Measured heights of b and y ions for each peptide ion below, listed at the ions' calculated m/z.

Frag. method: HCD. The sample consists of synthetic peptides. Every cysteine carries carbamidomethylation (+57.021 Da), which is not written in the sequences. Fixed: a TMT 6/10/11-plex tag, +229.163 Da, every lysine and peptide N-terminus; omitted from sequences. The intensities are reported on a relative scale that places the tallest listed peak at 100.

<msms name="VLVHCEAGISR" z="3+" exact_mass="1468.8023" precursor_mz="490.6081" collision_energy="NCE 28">
<m_z>175.119 262.151 329.239 339.729 375.235 396.687 419.744 432.257 442.323 465.217 484.265 503.294 519.784 541.391 548.295 632.336 648.353 678.450 792.367 929.426</m_z>
<int>16 4 5 43 3 17 30 28 26 33 41 52 16 100 13 46 3 24 68 3</int>
<label>"y1+" "y2+" "b1+" "b4++" "y3+" "y7++" "b5++" "y4+" "b2+" "y8++" "b6++" "y5+" "b7++" "b3+" "b8++" "y6+" "b10++" "b4+" "y7+" "y8+"</label>
</msms>

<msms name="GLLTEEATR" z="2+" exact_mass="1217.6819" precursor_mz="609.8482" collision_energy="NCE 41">
<m_z>175.119 276.167 287.192 347.204 400.276 476.246 513.360 605.289 614.407 706.337 743.450 819.421 872.493 932.505 943.530</m_z>
<int>100 10 41 42 61 32 54 8 44 15 62 15 48 7 13</int>
<label>"y1+" "y2+" "b1+" "y3+" "b2+" "y4+" "b3+" "y5+" "b4+" "y6+" "b5+" "y7+" "b6+" "y8+" "b7+"</label>
</msms>

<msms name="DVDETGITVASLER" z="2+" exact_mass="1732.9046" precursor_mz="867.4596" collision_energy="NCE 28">
<m_z>175.119 345.197 444.266 559.292 575.315 674.383 688.335 775.431 789.383 846.404 945.536 959.488 1046.584 1060.536 1159.604 1175.627 1230.641 1290.654 1389.722 1559.800</m_z>
<int>51 42 20 100 14 7 26 17 15 21 18 25 32 10 10 70 10 26 24 23</int>
<label>"y1+" "b1+" "b2+" "b3+" "y5+" "y6+" "b4+" "y7+" "b5+" "b6+" "y9+" "b7+" "y10+" "b8+" "b9+" "y11+" "b10+" "y12+" "y13+" "b13+"</label>
</msms>

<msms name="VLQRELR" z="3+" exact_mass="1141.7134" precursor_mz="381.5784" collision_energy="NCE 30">
<m_z>175.119 287.177 288.203 329.239 351.206 363.745 407.748 417.246 428.266 442.323 484.808 570.381 701.405 814.489</m_z>
<int>69 4 82 100 3 35 24 38 62 58 27 16 5 3</int>
<label>"y1+" "y4++" "y2+" "b1+" "y5++" "b4++" "y6++" "y3+" "b5++" "b2+" "b6++" "b3+" "y5+" "y6+"</label>
</msms>

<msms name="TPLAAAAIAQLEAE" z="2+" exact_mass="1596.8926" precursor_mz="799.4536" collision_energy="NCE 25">
<m_z>148.060 219.098 331.218 348.140 461.224 541.355 589.283 612.392 660.320 683.429 754.466 773.404 825.503 938.587 1009.624 1137.683 1250.767</m_z>
<int>10 20 10 13 23 7 17 13 20 20 30 3 100 100 60 37 13</int>
<label>"y1+" "y2+" "b1+" "y3+" "y4+" "b3+" "y5+" "b4+" "y6+" "b5+" "b6+" "y7+" "b7+" "b8+" "b9+" "b10+" "b11+"</label>
</msms>

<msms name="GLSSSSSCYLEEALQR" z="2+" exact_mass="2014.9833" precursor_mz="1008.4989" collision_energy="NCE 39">
<m_z>175.119 287.192 303.178 400.276 416.262 487.299 574.340 616.341 661.372 745.384 748.404 835.436 858.468 995.467 1021.531 1158.530 1181.562 1268.594 1271.614 1355.626 1400.656 1442.658 1529.699 1600.736 1616.722</m_z>
<int>70 72 18 51 18 100 21 48 20 12 18 14 9 35 9 29 10 8 10 8 11 6 12 2 6</int>
<label>"y1+" "b1+" "y2+" "b2+" "y3+" "y4+" "b4+" "y5+" "b5+" "y6+" "b6+" "b7+" "y7+" "b8+" "y8+" "b9+" "y9+" "y10+" "b10+" "y11+" "b11+" "y12+" "b12+" "b13+" "y14+"</label>
</msms>

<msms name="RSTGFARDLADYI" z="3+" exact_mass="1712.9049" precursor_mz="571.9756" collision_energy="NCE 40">
<m_z>132.102 193.639 237.155 295.165 386.271 389.724 425.243 503.293 560.807 617.349 652.867 710.381 791.912 849.478</m_z>
<int>23 6 3 10 5 3 3 6 23 8 16 100 4 1</int>
<label>"y1+" "b1++" "b2++" "y2+" "b1+" "b5++" "b6++" "b7++" "b8++" "b9++" "b10++" "b11++" "b12++" "b6+"</label>
</msms>

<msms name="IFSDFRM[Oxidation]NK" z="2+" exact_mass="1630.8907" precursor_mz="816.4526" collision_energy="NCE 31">
<m_z>343.254 376.276 470.765 490.323 498.279 571.795 577.355 628.818 637.354 645.329 692.382 793.455 839.450 940.524 995.551 1055.551 1142.587 1256.630 1289.651</m_z>
<int>34 13 43 22 2 3 5 2 5 3 100 4 3 35 9 2 5 3 12</int>
<label>"b1+" "y1+" "y5++" "b2+" "b6++" "y7++" "b3+" "b8++" "y3+" "y8++" "b4+" "y4+" "b5+" "y5+" "b6+" "y6+" "b7+" "b8+" "y8+"</label>
</msms>

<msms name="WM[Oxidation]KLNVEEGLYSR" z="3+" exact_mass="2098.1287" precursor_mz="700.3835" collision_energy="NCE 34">
<m_z>175.119 416.250 574.339 595.320 688.394 724.362 768.933 781.426 853.405</m_z>
<int>100 67 67 100 33 67 33 67 67</int>
<label>"y1+" "b1+" "b5++" "y5+" "b7++" "y6+" "y11++" "b9++" "y7+"</label>
</msms>

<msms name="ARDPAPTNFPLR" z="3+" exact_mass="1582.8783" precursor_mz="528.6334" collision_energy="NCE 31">
<m_z>175.119 229.158 286.671 335.198 370.716 385.256 419.243 422.737 469.766 526.788 532.324 572.335 600.322 646.367 648.849 705.391 740.425 747.415 844.468 915.505 1012.557 1052.569 1199.637</m_z>
<int>25 4 100 1 13 5 2 12 3 18 5 3 30 9 11 21 3 9 29 1 50 2 2</int>
<label>"y1+" "b2++" "b3++" "b4++" "b5++" "y3+" "b6++" "y7++" "b7++" "b8++" "y4+" "b3+" "b9++" "y5+" "b10++" "b11++" "b5+" "y6+" "y7+" "y8+" "y9+" "b8+" "b9+"</label>
</msms>

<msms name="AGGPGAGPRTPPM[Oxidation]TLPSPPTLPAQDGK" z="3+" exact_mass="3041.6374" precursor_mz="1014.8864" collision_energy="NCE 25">
<m_z>301.207 415.250 433.297 526.296 626.859 718.901 747.390 803.932 844.473 852.459 895.975 996.537 1043.551 1100.093 1155.657 1202.149 1252.710 1305.681 1314.704 1339.742 1371.726 1436.795 1606.857 1790.942</m_z>
<int>5 5 58 5 74 42 11 100 42 5 58 5 5 47 11 5 37 74 5 5 11 42 16 11</int>
<label>"b1+" "b3+" "y2+" "b10++" "y10++" "y12++" "b14++" "b15++" "y6+" "b16++" "b17++" "y17++" "b20++" "b21++" "y9+" "y21++" "y10+" "b25++" "y24++" "y11+" "y26++" "y12+" "b15+" "b17+"</label>
</msms>

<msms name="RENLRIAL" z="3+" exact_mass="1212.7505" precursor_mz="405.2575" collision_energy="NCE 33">
<m_z>132.102 193.639 203.139 258.161 315.182 371.724 449.775 472.324 515.314 585.408 699.451 828.494</m_z>
<int>100 33 50 25 29 33 29 29 8 25 25 17</int>
<label>"y1+" "b1++" "y2+" "b2++" "b3++" "b4++" "b5++" "y4+" "b2+" "y5+" "y6+" "y7+"</label>
</msms>